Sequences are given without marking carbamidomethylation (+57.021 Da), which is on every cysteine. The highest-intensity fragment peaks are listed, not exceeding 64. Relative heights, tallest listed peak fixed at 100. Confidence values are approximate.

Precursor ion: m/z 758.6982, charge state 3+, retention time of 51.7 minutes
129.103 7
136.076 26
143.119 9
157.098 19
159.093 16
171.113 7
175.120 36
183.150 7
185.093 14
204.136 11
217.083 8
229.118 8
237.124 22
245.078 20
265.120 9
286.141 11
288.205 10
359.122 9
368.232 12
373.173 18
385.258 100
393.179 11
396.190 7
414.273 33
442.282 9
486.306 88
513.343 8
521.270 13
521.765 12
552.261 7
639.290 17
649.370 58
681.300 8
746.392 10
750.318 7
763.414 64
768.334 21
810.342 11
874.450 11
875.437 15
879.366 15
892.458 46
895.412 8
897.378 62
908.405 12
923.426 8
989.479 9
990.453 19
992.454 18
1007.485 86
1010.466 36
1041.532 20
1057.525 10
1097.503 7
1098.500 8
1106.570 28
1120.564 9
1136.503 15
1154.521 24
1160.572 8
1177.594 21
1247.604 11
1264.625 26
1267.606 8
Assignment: SPPNGWEEISGLDENYTPIR - high
Formula: C100H148N26O35 | Calculated mass: 2273.0600 Da | Precursor mass error: +5.6 ppm | Share of listed intensity explained: 84% | Measured neutral mass: 2273.073 Da
Peaks accounted for:
129.103 7 unknown
136.076 26 imm(Y)
143.119 9 int. GL-28
157.098 19 a2
159.093 16 imm(W)
171.113 7 int. GL
175.120 36 y1
183.150 7 unknown
185.093 14 b2
204.136 11 unknown
217.083 8 int. DE-28
229.118 8 int. LD
237.124 22 int. YT-28
245.078 20 int. DE
265.120 9 int. YT
286.141 11 int. GLD
288.205 10 y2
359.122 9 int. DEN
368.232 12 y3-17
373.173 18 int. SGLD
385.258 100 y3
393.179 11 unknown
396.190 7 b4
414.273 33 unknown
442.282 9 unknown
486.306 88 y4
513.343 8 unknown
521.270 13 unknown
521.765 12 unknown
552.261 7 int. PPNGW
639.290 17 b6
649.370 58 y5
681.300 8 int. PPNGWE
746.392 10 y6-17
750.318 7 b7-18
763.414 64 y6
768.334 21 b7
810.342 11 unknown
874.450 11 y7-18
875.437 15 y7-17
879.366 15 b8-18
892.458 46 y7
895.412 8 unknown
897.378 62 b8
908.405 12 unknown
923.426 8 unknown
989.479 9 y8-18
990.453 19 y8-17
992.454 18 b9-18
1007.485 86 y8
1010.466 36 b9
1041.532 20 unknown
1057.525 10 unknown
1097.503 7 b10
1098.500 8 b10 M+1
1106.570 28 unknown
1120.564 9 y9
1136.503 15 b11-18
1154.521 24 b11
1160.572 8 y10-17
1177.594 21 y10
1247.604 11 y11-17
1264.625 26 y11
1267.606 8 b12

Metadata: organism=Homo sapiens. Fragmentation method: HCD.